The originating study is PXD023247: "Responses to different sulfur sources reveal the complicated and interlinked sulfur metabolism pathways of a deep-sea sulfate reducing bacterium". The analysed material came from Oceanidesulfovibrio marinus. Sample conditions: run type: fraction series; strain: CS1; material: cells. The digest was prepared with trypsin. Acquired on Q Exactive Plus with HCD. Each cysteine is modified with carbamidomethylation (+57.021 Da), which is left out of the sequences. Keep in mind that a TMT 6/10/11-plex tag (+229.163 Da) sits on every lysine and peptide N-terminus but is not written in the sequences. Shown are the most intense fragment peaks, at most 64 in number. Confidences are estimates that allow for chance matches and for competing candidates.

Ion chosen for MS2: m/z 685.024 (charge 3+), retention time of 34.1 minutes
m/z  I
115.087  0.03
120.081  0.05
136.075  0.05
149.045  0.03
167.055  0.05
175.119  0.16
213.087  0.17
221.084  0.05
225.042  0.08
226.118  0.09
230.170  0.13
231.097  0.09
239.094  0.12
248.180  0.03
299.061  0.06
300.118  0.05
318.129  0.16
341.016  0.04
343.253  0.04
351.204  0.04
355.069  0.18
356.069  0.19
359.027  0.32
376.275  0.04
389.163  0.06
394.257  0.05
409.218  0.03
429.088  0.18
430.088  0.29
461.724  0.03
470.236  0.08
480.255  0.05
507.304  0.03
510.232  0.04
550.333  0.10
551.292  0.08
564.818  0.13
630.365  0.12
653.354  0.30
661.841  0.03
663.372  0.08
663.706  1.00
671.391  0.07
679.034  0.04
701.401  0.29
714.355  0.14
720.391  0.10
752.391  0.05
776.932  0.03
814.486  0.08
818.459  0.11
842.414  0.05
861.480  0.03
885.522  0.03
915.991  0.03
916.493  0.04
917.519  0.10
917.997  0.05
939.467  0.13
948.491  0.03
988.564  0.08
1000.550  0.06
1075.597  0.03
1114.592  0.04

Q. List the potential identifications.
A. LASEAIADNPQYAAAYR - 99%

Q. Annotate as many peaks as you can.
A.
immonium Y	136.075
y1	175.119
whole tag	230.170
b1	343.253
y3	409.218
y8-NH3++	461.724
y8++	470.236
y4	480.255
y5	551.292
b4	630.365
b5	701.401
y6	714.355
b6	814.486
y7	842.414
b7	885.522
y8	939.467
b8	1000.550
b9	1114.592

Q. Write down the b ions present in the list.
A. b1, b4, b5, b6, b7, b8 and b9.

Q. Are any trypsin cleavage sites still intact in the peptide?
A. The peptide contains none.